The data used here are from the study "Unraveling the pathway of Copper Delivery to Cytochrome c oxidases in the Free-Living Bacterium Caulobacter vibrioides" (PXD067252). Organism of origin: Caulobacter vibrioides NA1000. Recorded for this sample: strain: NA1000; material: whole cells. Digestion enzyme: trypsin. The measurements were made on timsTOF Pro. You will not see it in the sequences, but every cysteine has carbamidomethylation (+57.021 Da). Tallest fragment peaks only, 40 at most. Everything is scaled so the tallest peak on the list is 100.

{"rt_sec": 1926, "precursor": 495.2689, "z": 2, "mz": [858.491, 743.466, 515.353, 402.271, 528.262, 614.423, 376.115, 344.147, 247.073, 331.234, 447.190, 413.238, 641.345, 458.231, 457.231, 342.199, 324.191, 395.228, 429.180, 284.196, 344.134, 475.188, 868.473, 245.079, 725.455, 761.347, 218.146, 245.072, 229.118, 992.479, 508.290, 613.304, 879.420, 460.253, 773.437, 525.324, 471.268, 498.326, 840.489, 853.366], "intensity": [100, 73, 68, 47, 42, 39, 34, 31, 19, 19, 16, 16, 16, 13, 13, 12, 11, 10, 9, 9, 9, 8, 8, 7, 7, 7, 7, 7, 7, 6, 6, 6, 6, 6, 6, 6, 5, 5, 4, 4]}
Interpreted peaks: 218.146 (y2 +AK), 331.234 (y3 +I), 402.271 (y4 +A), 515.353 (y5 +I), 614.423 (y6 +V), 743.466 (y7 +E), 858.491 (y8 +D), 247.073 (b2 +MD), 376.115 (b3 +E), 475.188 (b4 +V), 498.326 (y5-NH3), 725.455 (y7-H2O), 840.489 (y8-H2O), 447.190 (a4), 229.118 (internal-EV), 284.196 (internal-VIA), 324.191 (internal-EVI-H2O), 342.199 (internal-EVI), 344.147 (internal-DEV), 413.238 (internal-EVIA), 457.231 (internal-DEVI)
Interpretation: MDEVIAIAK
Reliability: 0.99
Mods: none; Formula: C43H76N10O14S; Precursor mass error: -3.1 ppm; Matched intensity: 75%; Backbone bonds with an ion: 7 of 8; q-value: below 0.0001; Stretches of unproven order: A8-K9